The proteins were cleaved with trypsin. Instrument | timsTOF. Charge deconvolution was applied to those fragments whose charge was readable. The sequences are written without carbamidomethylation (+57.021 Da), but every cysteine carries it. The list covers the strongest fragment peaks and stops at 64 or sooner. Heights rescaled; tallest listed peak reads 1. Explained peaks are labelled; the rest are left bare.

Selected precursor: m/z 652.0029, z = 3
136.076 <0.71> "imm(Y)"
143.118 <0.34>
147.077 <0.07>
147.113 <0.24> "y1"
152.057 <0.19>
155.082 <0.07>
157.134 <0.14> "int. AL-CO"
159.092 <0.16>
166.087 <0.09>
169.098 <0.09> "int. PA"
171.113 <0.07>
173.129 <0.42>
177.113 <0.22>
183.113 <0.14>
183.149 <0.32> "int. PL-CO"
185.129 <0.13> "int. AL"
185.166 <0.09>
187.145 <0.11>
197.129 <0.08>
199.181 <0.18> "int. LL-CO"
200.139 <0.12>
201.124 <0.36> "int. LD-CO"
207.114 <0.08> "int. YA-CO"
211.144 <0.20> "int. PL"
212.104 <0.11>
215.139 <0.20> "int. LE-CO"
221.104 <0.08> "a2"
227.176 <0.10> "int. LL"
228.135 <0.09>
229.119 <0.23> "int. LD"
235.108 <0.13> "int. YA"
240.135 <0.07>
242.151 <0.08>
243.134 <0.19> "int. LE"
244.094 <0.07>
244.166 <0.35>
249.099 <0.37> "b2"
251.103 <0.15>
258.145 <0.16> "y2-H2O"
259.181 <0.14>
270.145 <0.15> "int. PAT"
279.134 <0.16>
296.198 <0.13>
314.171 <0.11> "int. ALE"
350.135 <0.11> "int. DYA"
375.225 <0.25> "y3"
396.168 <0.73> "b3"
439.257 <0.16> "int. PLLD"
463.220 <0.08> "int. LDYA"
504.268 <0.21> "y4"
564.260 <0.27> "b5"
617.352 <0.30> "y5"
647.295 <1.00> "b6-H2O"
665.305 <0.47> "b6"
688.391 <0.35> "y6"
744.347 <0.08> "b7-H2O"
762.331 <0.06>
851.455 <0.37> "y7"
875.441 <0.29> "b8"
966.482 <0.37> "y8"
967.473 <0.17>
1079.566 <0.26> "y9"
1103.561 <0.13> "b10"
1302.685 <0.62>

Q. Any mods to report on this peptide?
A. Modified: yes (cyclisation to pyroglutamate on the N-terminus).

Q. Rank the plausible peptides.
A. (pyro)-QHFPATPLLDYALEVEK (0.99)